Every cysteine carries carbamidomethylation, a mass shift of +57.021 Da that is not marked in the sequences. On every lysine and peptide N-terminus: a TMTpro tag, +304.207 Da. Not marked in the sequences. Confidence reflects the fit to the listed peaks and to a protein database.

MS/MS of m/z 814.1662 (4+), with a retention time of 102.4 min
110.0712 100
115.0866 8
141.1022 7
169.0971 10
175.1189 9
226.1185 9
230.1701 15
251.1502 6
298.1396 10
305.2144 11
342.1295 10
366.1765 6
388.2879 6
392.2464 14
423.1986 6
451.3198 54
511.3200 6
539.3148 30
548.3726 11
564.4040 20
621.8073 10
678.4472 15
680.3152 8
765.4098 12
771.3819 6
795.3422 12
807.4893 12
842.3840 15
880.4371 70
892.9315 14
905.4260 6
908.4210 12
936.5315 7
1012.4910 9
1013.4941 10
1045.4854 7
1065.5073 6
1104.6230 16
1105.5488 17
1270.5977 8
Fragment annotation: [(451.3198, "y1"), (564.4040, "y2"), (678.4472, "y3"), (807.4893, "y4"), (936.5315, "y5"), (1104.6230, "y7"), (392.2464, "b1"), (539.3148, "b2"), (765.4098, "b4"), (880.4371, "b5"), (1105.5488, "b7"), (621.8073, "b8(2+)"), (771.3819, "b11(2+)"), (892.9315, "b13(2+)"), (511.3200, "a2"), (141.1022, "int PA-CO"), (169.0971, "int PA"), (226.1185, "int PQ"), (251.1502, "int HL"), (298.1396, "int PAE"), (342.1295, "int PED"), (366.1765, "int HLD"), (423.1986, "int GHLD"), (110.0712, "H immonium"), (305.2144, "cleaved tag")]
Sequence: SFPEDPQHLGEWGHLDPAEENLK
Confidence: very high
Molecular formula: C134[13C]14H219N33[15N]4O45 | Precursor mass error: +0.6 ppm | Intensity explained: 77% | Bond coverage: 14 of 22 | Precursor neutral mass: 3252.636 Da | Residues the ladder does not order: P3-E4, P6-Q7, L9-E11, W12-G13, H14-D16, P17-A18

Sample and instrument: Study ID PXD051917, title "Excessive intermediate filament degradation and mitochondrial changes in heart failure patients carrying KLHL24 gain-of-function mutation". Sample source (organism): Homo sapiens. The protein sample was treated with trypsin for digestion. Instrument: Orbitrap Exploris 480; fragmentation: HCD.